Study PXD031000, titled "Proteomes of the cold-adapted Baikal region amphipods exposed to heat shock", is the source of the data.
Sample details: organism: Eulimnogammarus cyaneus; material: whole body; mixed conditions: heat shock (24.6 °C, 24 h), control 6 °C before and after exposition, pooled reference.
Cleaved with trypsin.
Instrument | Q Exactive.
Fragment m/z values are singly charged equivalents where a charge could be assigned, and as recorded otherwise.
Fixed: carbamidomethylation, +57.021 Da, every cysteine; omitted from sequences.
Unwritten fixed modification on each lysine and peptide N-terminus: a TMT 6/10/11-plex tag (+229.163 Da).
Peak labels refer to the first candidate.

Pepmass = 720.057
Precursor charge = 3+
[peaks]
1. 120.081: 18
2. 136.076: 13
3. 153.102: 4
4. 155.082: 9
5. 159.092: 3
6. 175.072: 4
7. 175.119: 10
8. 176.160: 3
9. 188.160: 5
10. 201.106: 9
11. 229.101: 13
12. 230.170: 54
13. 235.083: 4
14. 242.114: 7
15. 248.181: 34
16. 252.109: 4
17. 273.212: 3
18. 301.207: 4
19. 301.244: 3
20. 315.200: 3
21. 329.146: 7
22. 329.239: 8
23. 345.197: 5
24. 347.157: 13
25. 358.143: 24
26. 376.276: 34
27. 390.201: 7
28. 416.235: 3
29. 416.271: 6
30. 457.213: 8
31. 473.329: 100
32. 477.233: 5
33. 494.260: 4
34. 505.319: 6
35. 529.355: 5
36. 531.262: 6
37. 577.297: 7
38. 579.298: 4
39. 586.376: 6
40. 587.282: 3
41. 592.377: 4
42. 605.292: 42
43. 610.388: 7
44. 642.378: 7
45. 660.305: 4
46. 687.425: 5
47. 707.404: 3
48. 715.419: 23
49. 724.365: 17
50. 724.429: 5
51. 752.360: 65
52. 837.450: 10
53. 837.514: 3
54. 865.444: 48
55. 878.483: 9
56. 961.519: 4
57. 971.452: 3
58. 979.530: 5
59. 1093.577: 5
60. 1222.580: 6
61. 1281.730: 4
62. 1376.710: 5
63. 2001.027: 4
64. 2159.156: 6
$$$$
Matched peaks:
473.33: y2
752.36: b4
230.17: cleaved tag
865.44: b5
605.29: b3
376.28: y1
358.14: internal PME
120.08: imm F
724.37: a4
229.10: internal PM
837.45: a5
201.11: internal PM-28
457.21: internal PMEV
577.30: a3
610.39: y3
390.20: b1
1222.58: b8
477.23: b2
724.43: y4
252.11: internal NH
592.38: y3-18
587.28: b3-18
707.40: y4-17
837.51: y5
Interpretation: CSQFIPMEVINHPK 99%
PTMs: only the fixed ones
Molecular formula: C91[13C]8H158N22[15N]2O25S2
Calculated monoisotopic mass: 2157.1480 Da
Cleavages seen: 11 of 13
Measured neutral mass: 2157.149 Da
Residues the ladder does not order: P6-E8